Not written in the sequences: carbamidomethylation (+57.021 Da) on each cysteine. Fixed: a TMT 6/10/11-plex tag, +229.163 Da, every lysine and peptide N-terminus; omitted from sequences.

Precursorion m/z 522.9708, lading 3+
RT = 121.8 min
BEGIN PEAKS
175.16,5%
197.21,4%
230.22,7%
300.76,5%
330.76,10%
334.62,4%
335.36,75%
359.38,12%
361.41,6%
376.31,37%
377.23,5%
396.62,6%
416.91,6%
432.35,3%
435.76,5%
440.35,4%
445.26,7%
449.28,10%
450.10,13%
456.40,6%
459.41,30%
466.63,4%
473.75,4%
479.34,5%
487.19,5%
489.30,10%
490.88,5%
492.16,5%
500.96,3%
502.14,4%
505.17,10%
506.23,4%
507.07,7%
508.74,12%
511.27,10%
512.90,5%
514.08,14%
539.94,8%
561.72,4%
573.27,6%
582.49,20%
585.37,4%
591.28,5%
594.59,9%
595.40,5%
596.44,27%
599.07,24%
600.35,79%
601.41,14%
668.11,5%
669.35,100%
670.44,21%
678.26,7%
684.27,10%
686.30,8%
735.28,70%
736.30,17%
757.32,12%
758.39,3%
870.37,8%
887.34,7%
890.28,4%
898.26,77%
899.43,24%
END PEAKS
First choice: EFYVYFLK [0.90]
Modified residues: only the fixed ones | Chemical formula: C74[13C]8H117N11[15N]2O17 | Precursor error: +0.4 ppm | Matched intensity: 33% | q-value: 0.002 | Protein match: HAUS augmin-like complex subunit 3 (HAUS3, Q68CZ6) | Taxon: Homo sapiens | Precursor neutral mass: 1565.891 Da | Order not fixed by the main ion series: E1-Y3, V4-F6
Interpreted peaks:
- 335.36: b3^2
- 359.38: b1 or y1-NH3
- 376.31: y1
- 377.23: y1 isotope
- 450.10: y5^2
- 489.30: y2
- 539.94: b6^2
- 596.44: b7^2
- 669.35: b3
- 670.44: b3 isotope

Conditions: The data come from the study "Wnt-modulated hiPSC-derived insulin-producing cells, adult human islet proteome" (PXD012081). This sample is of Homo sapiens origin. Conditions of this sample: run type: fraction series; material: hiPSC-derived pancreatic endocrine cells and adult pancreatic islets (mixed in TMT pool); extract: basic pH reversed-phase peptide fraction. Cleavage enzyme: trypsin. Acquired on Orbitrap Fusion with CID. Low-resolution MS/MS; allow 0.5 m/z on fragment masses.